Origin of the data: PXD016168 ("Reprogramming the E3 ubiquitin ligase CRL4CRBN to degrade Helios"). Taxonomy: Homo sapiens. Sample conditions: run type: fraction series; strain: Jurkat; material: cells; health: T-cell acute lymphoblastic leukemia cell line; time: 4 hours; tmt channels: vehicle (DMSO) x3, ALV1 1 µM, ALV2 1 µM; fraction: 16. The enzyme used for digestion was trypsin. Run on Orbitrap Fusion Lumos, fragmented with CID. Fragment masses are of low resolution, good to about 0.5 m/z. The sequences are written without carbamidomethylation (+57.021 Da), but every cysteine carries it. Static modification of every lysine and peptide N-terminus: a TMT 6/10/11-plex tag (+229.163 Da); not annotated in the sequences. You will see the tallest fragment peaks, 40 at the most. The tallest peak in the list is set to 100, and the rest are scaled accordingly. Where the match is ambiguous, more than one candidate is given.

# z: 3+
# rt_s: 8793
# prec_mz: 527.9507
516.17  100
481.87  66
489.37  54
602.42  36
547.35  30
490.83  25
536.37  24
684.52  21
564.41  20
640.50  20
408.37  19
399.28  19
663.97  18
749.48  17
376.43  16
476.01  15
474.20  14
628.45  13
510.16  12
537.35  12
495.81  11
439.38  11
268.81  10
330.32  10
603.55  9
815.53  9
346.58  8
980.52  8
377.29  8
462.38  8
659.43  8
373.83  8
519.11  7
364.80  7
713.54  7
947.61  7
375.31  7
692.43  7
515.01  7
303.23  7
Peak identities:
  303.23 y2
  489.37 y3
  602.42 y4
  749.48 y5
  375.31 y5^2
  462.38 y7^2
  474.20 b2
  659.43 b4
  373.83 b5^2
  980.52 b7
  490.83 b7^2
  547.35 b8^2
  640.50 b9^2
  364.80 b5-18^2
  815.53 b6-18
  408.37 b6-18^2
  481.87 b7-18^2
Proposed peptides:
  FPGQSSFLWQR | secure
Modifications: only the fixed ones | Chemical formula: C72[13C]4H109N18[15N]O18 | Monoisotopic mass: 1580.8303 Da | Mass error: +0.0 ppm | Share of listed intensity explained: 48% | Cleavages seen: 7 of 10 | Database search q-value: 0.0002 | Protein match: Torsin-1A-interacting protein 2 (TOR1AIP2, Q8NFQ8) | Protein positions: 266-276 | Residues the ladder does not order: F1-P2, G3-Q4, Q10-R11